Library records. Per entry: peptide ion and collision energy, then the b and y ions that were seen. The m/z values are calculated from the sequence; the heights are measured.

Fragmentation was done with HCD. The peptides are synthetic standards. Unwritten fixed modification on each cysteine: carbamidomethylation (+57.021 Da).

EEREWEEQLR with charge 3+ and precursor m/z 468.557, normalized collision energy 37
175.119|792 (y1)
259.092|32 (b2)
288.203|425 (y2)
415.194|134 (b3)
416.262|644 (y3)
430.183|10 (b6++)
544.236|177 (b4)
545.304|999 (y4)
573.289|160 (y8++)
637.810|76 (y9++)
674.347|374 (y5)
730.315|160 (b5)
859.358|78 (b6)
988.401|10 (b7)
989.469|18 (y7)

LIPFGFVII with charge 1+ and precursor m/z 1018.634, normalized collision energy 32
227.175|216 (b2)
245.186|200 (y2)
324.228|115 (b3)
528.318|134 (b5)
675.386|485 (b6)
774.455|773 (b7)
792.465|999 (y7)
887.539|108 (b8)

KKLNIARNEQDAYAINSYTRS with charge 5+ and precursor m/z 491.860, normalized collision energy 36
106.050|114 (y1)
129.102|340 (b2++)
257.197|28 (b2)
262.151|43 (y2)
263.635|17 (y4++)
307.151|19 (y5++)
356.549|14 (b9+++)
363.199|460 (y3)
370.281|19 (b3)
399.235|30 (b10+++)
437.577|216 (b11+++)
461.256|67 (b12+++)
515.611|8 (b13+++)
526.262|290 (y4)
534.320|57 (b9++)
539.290|9 (b14+++)
597.408|10 (b5)
598.349|46 (b10++)
613.294|383 (y5)
655.862|465 (b11++)
691.381|999 (b12++)
727.337|365 (y6)
772.913|358 (b13++)
808.431|209 (b14++)
840.421|14 (y7)
864.973|16 (b15++)
894.419|13 (y15++)
1260.585|6 (y11)

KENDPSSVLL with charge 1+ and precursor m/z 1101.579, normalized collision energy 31
372.188|109 (b3)
487.215|999 (b4)
615.371|723 (y6)
671.299|168 (b6)
758.332|160 (b7)
857.400|864 (b8)
970.484|594 (b9)

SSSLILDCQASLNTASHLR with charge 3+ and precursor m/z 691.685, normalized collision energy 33
175.071|75 (b2)
175.119|315 (y1)
262.103|181 (b3)
288.203|151 (y2)
375.187|294 (b4)
425.262|196 (y3)
488.271|135 (b5)
512.294|278 (y4)
583.331|210 (y5)
599.320|64 (y11++)
679.336|303 (y12++)
684.379|302 (y6)
736.849|267 (y13++)
793.391|536 (y14++)
798.422|823 (y7)
849.933|268 (y15++)
906.475|134 (y16++)
911.506|361 (y8)
998.538|999 (y9)
1069.575|630 (y10)
1197.633|212 (y11)
1472.691|46 (y13)

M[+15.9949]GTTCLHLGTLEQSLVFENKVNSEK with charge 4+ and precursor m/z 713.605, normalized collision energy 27
147.113|325 (y1)
205.064|999 (b2)
409.170|279 (b7++)
409.722|99 (y7++)
474.243|70 (y8++)
477.230|120 (y4)
544.747|95 (b10++)
547.777|351 (y9++)
576.299|245 (y5)
597.312|338 (y10++)
653.854|190 (y11++)
665.810|90 (b12++)
697.370|400 (y12++)
704.394|104 (y6)
724.715|194 (y19+++)
729.839|126 (b13++)
761.399|476 (y13++)
762.409|234 (y20+++)
773.355|102 (b14++)
815.753|159 (y21+++)
818.437|400 (y7)
825.920|415 (y14++)
849.435|839 (y22+++)
879.432|74 (b16++)
882.462|74 (y15++)
883.118|647 (y23+++)
902.125|726 (y24+++)
932.986|286 (y16++)
947.479|338 (y8)
952.966|113 (b17++)
961.497|982 (y17++)
1018.039|523 (y18++)
1086.568|159 (y19++)
1094.548|823 (y9)
1143.110|70 (y20++)
1193.616|375 (y10)
1306.700|100 (y11)